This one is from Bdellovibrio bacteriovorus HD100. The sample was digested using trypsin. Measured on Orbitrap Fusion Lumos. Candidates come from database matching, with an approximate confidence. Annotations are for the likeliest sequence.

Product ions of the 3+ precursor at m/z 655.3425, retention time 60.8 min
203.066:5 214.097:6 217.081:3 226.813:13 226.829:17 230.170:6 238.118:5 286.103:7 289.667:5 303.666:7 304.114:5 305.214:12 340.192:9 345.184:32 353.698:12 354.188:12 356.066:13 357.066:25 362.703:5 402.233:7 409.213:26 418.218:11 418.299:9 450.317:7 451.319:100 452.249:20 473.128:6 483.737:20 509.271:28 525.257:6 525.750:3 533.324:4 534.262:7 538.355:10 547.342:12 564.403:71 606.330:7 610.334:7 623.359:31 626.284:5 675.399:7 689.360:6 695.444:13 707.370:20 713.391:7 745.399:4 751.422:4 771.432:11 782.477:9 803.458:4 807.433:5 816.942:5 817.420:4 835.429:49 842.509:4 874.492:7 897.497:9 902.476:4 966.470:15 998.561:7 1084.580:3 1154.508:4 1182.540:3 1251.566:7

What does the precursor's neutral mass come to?
Take the m/z, subtract 1.00728, multiply what remains by 3, and you get 1963.006 Da.

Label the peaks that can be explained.
203.066 -> int DS, 217.081 -> int TD, 286.103 -> int TDS-H2O, 304.114 -> int TDS, 305.214 -> intact tag, 451.319 -> y1, 452.249 -> b1, 509.271 -> b2, 564.403 -> y2, 689.360 -> b4-H2O, 695.444 -> y3, 707.370 -> b4, 771.432 -> b5-CH4SO, 782.477 -> y4, 807.433 -> a5, 817.420 -> b5-H2O, 835.429 -> b5, 897.497 -> y5, 902.476 -> b6-CH4SO, 966.470 -> b6, 1182.540 -> b8, 1251.566 -> b9-H2O

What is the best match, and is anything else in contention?
- [+304.2071]-M[+15.9949]GPTQMTDSMIK[+304.2071] [0.99]